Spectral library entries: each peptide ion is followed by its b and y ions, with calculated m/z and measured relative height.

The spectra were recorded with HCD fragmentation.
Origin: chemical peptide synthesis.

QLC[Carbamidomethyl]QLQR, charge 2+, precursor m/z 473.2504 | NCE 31
- 175.1190	29 = y(1)+
- 242.1499	9 = b(2)+
- 303.1775	31 = y(2)+
- 352.6790	15 = y(5)++
- 402.1806	9 = b(3)+
- 416.2616	41 = y(3)+
- 530.2391	1 = b(4)+
- 544.3202	43 = y(4)+
- 704.3508	100 = y(5)+
- 771.3818	1 = b(6)+
- 817.4349	11 = y(6)+

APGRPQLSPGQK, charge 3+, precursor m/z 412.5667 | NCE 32
- 147.1128	30 = y(1)+
- 169.0972	8 = b(2)+
- 215.1264	7 = y(4)++
- 226.1186	5 = b(3)+
- 258.6425	2 = y(5)++
- 275.1714	7 = y(2)+
- 304.1692	2 = b(6)++
- 332.1928	15 = y(3)+
- 382.2197	2 = b(4)+
- 404.2272	1 = b(8)++
- 427.7402	4 = y(8)++
- 429.2456	58 = y(4)+
- 505.7907	4 = y(9)++
- 516.2776	17 = y(5)+
- 534.3015	100 = y(10)++
- 582.8278	65 = y(11)++
- 607.3311	2 = b(6)+
- 629.3617	4 = y(6)+
- 720.4152	3 = b(7)+
- 807.4471	3 = b(8)+
- 854.4730	7 = y(8)+

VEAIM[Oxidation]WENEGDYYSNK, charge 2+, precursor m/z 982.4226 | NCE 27
- 147.1128	7 = y(1)+
- 229.1183	43 = b(2)+
- 261.1557	18 = y(2)+
- 300.1554	100 = b(3)+
- 348.1878	49 = y(3)+
- 413.2395	23 = b(4)+
- 511.2511	33 = y(4)+
- 560.2748	24 = b(5)+
- 674.3144	28 = y(5)+
- 746.3542	11 = b(6)+
- 776.3065	17 = y(12)++
- 789.3414	7 = y(6)+
- 832.8485	7 = y(13)++
- 846.3629	35 = y(7)+
- 868.3671	4 = y(14)++
- 875.3968	8 = b(7)+
- 932.8884	3 = y(15)++
- 975.4054	17 = y(8)+
- 989.4397	3 = b(8)+
- 1089.4484	41 = y(9)+
- 1118.4823	6 = b(9)+
- 1218.4910	43 = y(10)+
- 1290.5306	4 = b(11)+
- 1404.5702	65 = y(11)+
- 1453.5940	2 = b(12)+
- 1551.6056	37 = y(12)+
- 1616.6573	1 = b(13)+
- 1664.6897	3 = y(13)+
- 1735.7268	4 = y(14)+

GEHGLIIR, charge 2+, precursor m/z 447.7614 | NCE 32
- 175.1190	15 = y(1)+
- 187.0713	3 = b(2)+
- 288.2030	5 = y(2)+
- 324.1302	12 = b(3)+
- 354.7294	90 = y(6)++
- 381.1517	6 = b(4)+
- 401.2871	13 = y(3)+
- 494.2358	4 = b(5)+
- 514.3712	15 = y(4)+
- 571.3926	100 = y(5)+
- 607.3198	6 = b(6)+
- 708.4515	19 = y(6)+

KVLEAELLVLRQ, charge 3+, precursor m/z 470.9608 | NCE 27
- 147.0764	4 = y(1)+
- 208.6344	1 = y(3)++
- 258.1686	11 = y(4)++
- 303.1775	11 = y(2)+
- 314.7107	8 = y(5)++
- 335.6921	3 = b(6)++
- 341.2547	2 = b(3)+
- 371.2527	2 = y(6)++
- 392.2342	4 = b(7)++
- 416.2616	69 = y(3)+
- 448.7762	2 = b(8)++
- 470.2973	5 = b(4)+
- 498.3104	2 = b(9)++
- 515.3300	100 = y(4)+
- 541.3344	9 = b(5)+
- 628.4141	42 = y(5)+
- 632.9030	6 = b(11)++
- 670.3770	48 = b(6)+
- 741.4981	7 = y(6)+
- 783.4611	52 = b(7)+
- 896.5452	16 = b(8)+
- 995.6136	2 = b(9)+

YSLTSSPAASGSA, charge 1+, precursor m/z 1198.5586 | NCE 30
- 251.1026	4 = b(2)+
- 321.1405	3 = y(4)+
- 392.1776	10 = y(5)+
- 465.2344	7 = b(4)+
- 560.2675	100 = y(7)+
- 639.2985	3 = b(6)+
- 647.2995	14 = y(8)+
- 734.3315	4 = y(9)+
- 807.3883	4 = b(8)+
- 835.3792	2 = y(10)+
- 878.4254	3 = b(9)+
- 948.4633	2 = y(11)+
- 1109.5110	4 = b(12)+

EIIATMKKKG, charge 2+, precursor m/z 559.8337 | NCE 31
- 204.1343	23 = y(2)+
- 243.1339	82 = b(2)+
- 332.2292	23 = y(3)+
- 356.2180	18 = b(3)+
- 382.2284	18 = y(7)++
- 438.7704	82 = y(8)++
- 460.3242	14 = y(4)+
- 495.3124	14 = y(9)++
- 522.3177	9 = b(9)++
- 591.3647	18 = y(5)+
- 659.3433	9 = b(6)+
- 692.4124	41 = y(6)+
- 763.4495	100 = y(7)+
- 876.5335	73 = y(8)+

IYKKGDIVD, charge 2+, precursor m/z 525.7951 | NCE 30
- 134.0448	28 = y(1)+
- 233.1132	63 = y(2)+
- 277.1547	48 = b(2)+
- 346.1973	4 = y(3)+
- 353.2001	9 = b(6)++
- 387.7214	7 = y(7)++
- 409.7422	28 = b(7)++
- 459.2764	76 = b(8)++
- 469.2531	54 = y(8)++
- 646.3406	26 = y(6)+
- 705.3930	43 = b(6)+
- 774.4356	100 = y(7)+
- 818.4771	72 = b(7)+
- 917.5455	13 = b(8)+
- 937.4989	63 = y(8)+

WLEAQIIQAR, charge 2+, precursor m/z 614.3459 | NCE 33
- 175.1190	8 = y(1)+
- 246.1561	6 = y(2)+
- 300.1707	22 = b(2)+
- 374.2146	14 = y(3)+
- 429.2133	11 = b(3)+
- 487.2987	25 = y(4)+
- 500.2504	4 = b(4)+
- 600.3828	27 = y(5)+
- 628.3090	2 = b(5)+
- 728.4413	28 = y(6)+
- 799.4785	49 = y(7)+
- 928.5211	100 = y(8)+
- 1041.6051	23 = y(9)+

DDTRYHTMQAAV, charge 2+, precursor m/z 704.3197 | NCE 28
- 118.0863	2 = y(1)+
- 189.1234	5 = y(2)+
- 260.1605	2 = y(3)+
- 388.2191	5 = y(4)+
- 394.6697	3 = b(6)++
- 445.1936	14 = b(7)++
- 488.2100	3 = b(4)+
- 510.7138	10 = b(8)++
- 574.7431	88 = b(9)++
- 589.2928	11 = y(10)++
- 610.2617	100 = b(10)++
- 620.3073	1 = y(6)+
- 645.7802	50 = b(11)++
- 646.8062	2 = y(11)++
- 651.2733	3 = b(5)+
- 757.3661	2 = y(7)+
- 788.3322	14 = b(6)+
- 889.3799	6 = b(7)+
- 1020.4203	14 = b(8)+
- 1148.4789	4 = b(9)+
- 1219.5160	2 = b(10)+

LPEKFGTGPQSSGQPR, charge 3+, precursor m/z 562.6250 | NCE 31
- 211.1441	6 = b(2)+
- 272.1717	12 = y(2)+
- 316.1616	2 = y(6)++
- 340.1867	4 = b(3)+
- 400.2303	3 = y(3)+
- 428.7172	22 = y(8)++
- 457.2518	28 = y(4)+
- 464.2504	2 = b(9)++
- 468.2816	1 = b(4)+
- 528.2797	5 = b(10)++
- 544.2838	44 = y(5)+
- 609.7968	4 = y(12)++
- 631.3158	100 = y(6)+
- 672.3715	2 = b(6)+
- 673.8442	20 = y(13)++
- 738.3655	27 = y(14)++
- 759.3744	22 = y(7)+
- 773.4192	4 = b(7)+
- 786.8919	57 = y(15)++
- 830.4407	13 = b(8)+
- 856.4272	10 = y(8)+
- 913.4486	11 = y(9)+
- 1014.4963	4 = y(10)+
- 1055.5520	3 = b(10)+
- 1071.5178	12 = y(11)+
- 1218.5862	10 = y(12)+

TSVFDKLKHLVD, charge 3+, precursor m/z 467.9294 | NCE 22
- 134.0448	10 = y(1)+
- 189.0870	24 = b(2)+
- 233.1132	4 = y(2)+
- 288.1554	2 = b(3)+
- 426.7687	5 = y(7)++
- 483.2562	3 = y(4)+
- 484.2822	3 = y(8)++
- 528.7955	3 = b(9)++
- 550.2507	1 = b(5)+
- 557.8164	34 = y(9)++
- 585.3375	18 = b(10)++
- 607.3506	100 = y(10)++
- 611.3511	2 = y(5)+
- 634.8717	27 = b(11)++
- 650.8666	47 = y(11)++
- 724.4352	1 = y(6)+